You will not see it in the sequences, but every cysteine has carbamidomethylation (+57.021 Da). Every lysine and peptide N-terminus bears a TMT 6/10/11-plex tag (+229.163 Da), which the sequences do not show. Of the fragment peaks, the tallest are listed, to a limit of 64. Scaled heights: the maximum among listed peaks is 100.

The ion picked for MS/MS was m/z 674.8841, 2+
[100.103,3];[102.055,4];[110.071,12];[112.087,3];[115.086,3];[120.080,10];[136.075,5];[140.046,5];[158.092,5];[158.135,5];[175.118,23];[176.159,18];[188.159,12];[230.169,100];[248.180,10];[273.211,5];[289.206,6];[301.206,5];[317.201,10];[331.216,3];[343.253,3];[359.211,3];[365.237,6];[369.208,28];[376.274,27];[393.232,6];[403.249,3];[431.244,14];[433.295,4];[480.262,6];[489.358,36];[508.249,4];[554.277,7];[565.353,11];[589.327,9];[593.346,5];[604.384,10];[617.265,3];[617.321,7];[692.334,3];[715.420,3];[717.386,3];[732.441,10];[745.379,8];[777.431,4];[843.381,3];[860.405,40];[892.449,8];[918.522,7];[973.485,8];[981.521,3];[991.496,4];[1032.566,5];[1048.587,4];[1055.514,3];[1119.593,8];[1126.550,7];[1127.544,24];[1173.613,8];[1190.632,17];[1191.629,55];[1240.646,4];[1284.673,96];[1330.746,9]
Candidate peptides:
* SNWQDLK [0.99]
Calculated monoisotopic mass: 1347.7552 Da | Intensity explained: 39% | Bonds covered: 6 of 6 | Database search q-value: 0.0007 | Species: Nematostella vectensis
Labelled peaks: intact tag = 230.169 | a_1 = 289.206 | b_1 = 317.201 | y_1 = 376.274 | a_2 = 403.249 | b_2 = 431.244 | y_2 = 489.358 | a_3 = 589.327 | y_3 = 604.384 | b_3 = 617.321 | y_4-NH3 = 715.420 | a_4 = 717.386 | y_4 = 732.441 | b_4 = 745.379 | b_5-NH3 = 843.381 | b_5 = 860.405 | y_5 = 918.522 | b_6 = 973.485 | y_6 = 1032.566

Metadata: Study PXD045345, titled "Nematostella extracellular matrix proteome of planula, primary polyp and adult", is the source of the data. The sample comes from Nematostella vectensis. Experimental condition: material: decellularized mesoglea (extracellular matrix). The proteins underwent trypsin digestion. Mass spectrometer: Q Exactive.